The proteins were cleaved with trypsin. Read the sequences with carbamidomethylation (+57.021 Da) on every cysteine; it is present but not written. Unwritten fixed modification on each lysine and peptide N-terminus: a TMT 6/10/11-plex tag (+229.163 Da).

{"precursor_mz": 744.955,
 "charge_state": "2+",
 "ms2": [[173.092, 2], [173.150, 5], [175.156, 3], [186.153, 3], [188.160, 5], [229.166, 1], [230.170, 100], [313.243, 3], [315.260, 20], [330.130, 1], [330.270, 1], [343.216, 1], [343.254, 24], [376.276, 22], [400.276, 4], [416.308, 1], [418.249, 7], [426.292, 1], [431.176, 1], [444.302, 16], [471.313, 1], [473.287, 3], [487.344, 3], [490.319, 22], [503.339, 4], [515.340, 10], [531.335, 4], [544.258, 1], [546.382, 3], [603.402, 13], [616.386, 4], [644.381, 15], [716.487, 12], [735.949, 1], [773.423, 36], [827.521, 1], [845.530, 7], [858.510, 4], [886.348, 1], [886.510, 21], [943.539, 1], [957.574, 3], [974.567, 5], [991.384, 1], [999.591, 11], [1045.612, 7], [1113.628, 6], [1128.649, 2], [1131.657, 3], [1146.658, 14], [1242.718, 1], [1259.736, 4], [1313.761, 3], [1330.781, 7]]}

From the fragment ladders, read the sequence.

Precursor neutral mass is 1487.895 Da (m/z 744.955, charge state 2+).

y series, reading in from the C-terminus, initial value water plus a proton (19.018):
y1 376.276: +357.258 = K(+229.16)
y2 490.319: +114.043 = N
y3 603.402: +113.083 = L/I
y4 716.487: +113.085 = L/I
y5 845.530: +129.043 = E
y6 974.567: +129.037 = E
y7 1045.612: +71.045 = A
y8 1146.658: +101.046 = T
Intact peptide (MH+) less the final y ion: 342.24 = L/I with the terminal +229.16

b series (read from the N-terminus; start 1.007, a proton):
b1 343.254: +342.247 = L/I with the terminal +229.16
b2 444.302: +101.048 = T
b3 515.340: +71.038 = A
b4 644.381: +129.041 = E
b5 773.423: +129.042 = E
b6 886.510: +113.087 = L/I
b7 999.591: +113.081 = L/I
b8 1113.628: +114.037 = N
Delta mass, final b ion to full peptide (MH+ minus water): 357.26 = K(+229.16)

Peptide match LTAEELLNK; calc. mass 1487.896 Da. These steps cannot tell L from I.

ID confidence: very strong
Annotated peaks:
173.092  internal TA
230.170  intact tag
315.260  a1
330.130  internal AEE
343.254  b1
376.276  y1
416.308  a2
426.292  b2-18
431.176  internal TAEE
444.302  b2
473.287  y2-17
487.344  a3
490.319  y2
515.340  b3
603.402  y3
616.386  a4
644.381  b4
716.487  y4
735.949  precursor-18(2+)
773.423  b5
827.521  y5-18
845.530  y5
858.510  a6
886.510  b6
974.567  y6
999.591  b7
1045.612  y7
1113.628  b8
1128.649  y8-18
1146.658  y8